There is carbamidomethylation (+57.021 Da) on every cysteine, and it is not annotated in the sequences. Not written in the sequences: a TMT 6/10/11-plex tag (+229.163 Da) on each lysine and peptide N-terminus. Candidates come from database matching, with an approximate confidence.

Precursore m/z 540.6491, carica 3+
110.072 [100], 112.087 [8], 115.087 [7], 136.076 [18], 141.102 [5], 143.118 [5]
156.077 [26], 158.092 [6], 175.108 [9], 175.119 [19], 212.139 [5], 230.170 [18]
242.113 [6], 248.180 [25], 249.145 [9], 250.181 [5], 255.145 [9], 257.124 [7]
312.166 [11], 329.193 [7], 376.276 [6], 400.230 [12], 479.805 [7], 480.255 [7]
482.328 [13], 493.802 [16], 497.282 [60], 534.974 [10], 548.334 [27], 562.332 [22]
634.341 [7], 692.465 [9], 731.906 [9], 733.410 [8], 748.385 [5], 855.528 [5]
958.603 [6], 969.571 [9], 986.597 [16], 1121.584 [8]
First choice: LRPLYNHPAGPR
Certainty: 99%
Other candidates: none
Formula: C71[13C]4H119N22[15N]O17 | Mass error: -0.3 ppm | Matched intensity: 73% | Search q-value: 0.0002 | Neutral mass: 1618.925 Da | Order not fixed by the main ion series: L1-R2, P3-Y5, G10-P11
What each peak is:
110.072 [100] [imm. H], 112.087 [8] [imm. R-17], 115.087 [7] [unknown], 136.076 [18] [imm. Y], 141.102 [5] [unknown], 143.118 [5] [unknown]
156.077 [26] [unknown], 158.092 [6] [y1-17], 175.108 [9] [unknown], 175.119 [19] [y1], 212.139 [5] [unknown], 230.170 [18] [cleaved tag]
242.113 [6] [unknown], 248.180 [25] [unknown], 249.145 [9] [y5(2+)], 250.181 [5] [b2(2+)], 255.145 [9] [y2-17], 257.124 [7] [unknown]
312.166 [11] [y3-17], 329.193 [7] [y3], 376.276 [6] [unknown], 400.230 [12] [y4], 479.805 [7] [unknown], 480.255 [7] [y5-17]
482.328 [13] [b2-17], 493.802 [16] [b6(2+)], 497.282 [60] [y5], 534.974 [10] [precursor-17(3+)], 548.334 [27] [unknown], 562.332 [22] [b7(2+)]
634.341 [7] [y6], 692.465 [9] [b4-17], 731.906 [9] [unknown], 733.410 [8] [unknown], 748.385 [5] [y7], 855.528 [5] [b5-17]
958.603 [6] [a6], 969.571 [9] [b6-17], 986.597 [16] [b6], 1121.584 [8] [y10]

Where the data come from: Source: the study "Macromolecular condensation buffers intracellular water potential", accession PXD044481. The material is from Mus musculus. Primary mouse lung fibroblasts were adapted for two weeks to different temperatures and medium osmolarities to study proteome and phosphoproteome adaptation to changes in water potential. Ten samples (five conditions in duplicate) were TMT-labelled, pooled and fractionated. Conditions of this sample: material: primary lung fibroblasts; tmt channels: control, hypoosmotic, hyperosmotic, low temperature, high temperature (duplicates) mixed in one run. The digesting enzyme was trypsin. Acquired on Q Exactive with HCD.